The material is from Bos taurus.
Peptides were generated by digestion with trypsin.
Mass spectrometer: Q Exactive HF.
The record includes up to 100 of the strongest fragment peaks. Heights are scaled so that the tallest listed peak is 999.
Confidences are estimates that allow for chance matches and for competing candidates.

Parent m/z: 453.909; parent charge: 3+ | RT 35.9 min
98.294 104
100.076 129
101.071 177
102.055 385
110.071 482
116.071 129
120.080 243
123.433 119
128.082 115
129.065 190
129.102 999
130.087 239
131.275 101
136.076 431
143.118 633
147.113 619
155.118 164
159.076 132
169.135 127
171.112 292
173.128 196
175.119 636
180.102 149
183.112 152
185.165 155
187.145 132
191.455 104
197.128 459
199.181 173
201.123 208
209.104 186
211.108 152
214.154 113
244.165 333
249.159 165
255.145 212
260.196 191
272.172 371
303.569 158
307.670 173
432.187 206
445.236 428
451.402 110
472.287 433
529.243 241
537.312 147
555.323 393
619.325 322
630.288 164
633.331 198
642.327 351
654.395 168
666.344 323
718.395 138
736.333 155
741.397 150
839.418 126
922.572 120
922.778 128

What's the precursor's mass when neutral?
1358.705 Da [(m/z − 1.00728) × 3].

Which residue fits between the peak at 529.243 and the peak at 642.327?
A difference of 113.084 is observed; it matches leucine or isoleucine (L/I), residue mass 113.084.

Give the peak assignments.
175.12 = y1 | 272.17 = y2 | 472.29 = y4 | 619.33 = y5 | 718.40 = y6 | 432.19 = b3 | 529.24 = b4 | 642.33 = b5 | 741.40 = b6 | 255.15 = y2-NH3 | 555.32 = y5-CH4SO | 654.40 = y6-CH4SO | 102.06 = imm E

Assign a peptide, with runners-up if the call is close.
KC[Propionamide]EPIVM[Oxidation]TVPR (confidence 0.99)